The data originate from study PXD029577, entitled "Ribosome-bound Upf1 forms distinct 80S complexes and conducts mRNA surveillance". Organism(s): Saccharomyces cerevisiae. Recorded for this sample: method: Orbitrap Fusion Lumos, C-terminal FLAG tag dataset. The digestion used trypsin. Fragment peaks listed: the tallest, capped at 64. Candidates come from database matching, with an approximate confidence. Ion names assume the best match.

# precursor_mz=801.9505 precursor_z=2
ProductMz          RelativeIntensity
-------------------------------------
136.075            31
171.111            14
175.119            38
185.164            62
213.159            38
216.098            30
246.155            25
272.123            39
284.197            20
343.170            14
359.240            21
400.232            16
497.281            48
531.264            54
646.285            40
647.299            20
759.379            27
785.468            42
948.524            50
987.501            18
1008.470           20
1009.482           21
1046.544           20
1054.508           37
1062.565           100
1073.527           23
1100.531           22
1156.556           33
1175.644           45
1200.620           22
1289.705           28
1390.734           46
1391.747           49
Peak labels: 175.119 (y1), 246.155 (y2), 359.240 (y3), 785.468 (y7), 948.524 (y8), 1062.565 (y9), 1175.644 (y10), 1289.705 (y11), 1390.734 (y12), 213.159 (b2), 185.164 (a2), 216.098 (internal-TN), 136.075 (Y immonium), 1391.747 (y12 iso1)
Candidate: IVTNLNYNQALIAR
Certainty: 99%
Alternative assignments: n/a
Molecular formula: C71H119N21O21; Monoisotopic mass: 1601.8889 Da; Matched intensity: 54%; Source protein: Myosin-4 (MYO4, P32492)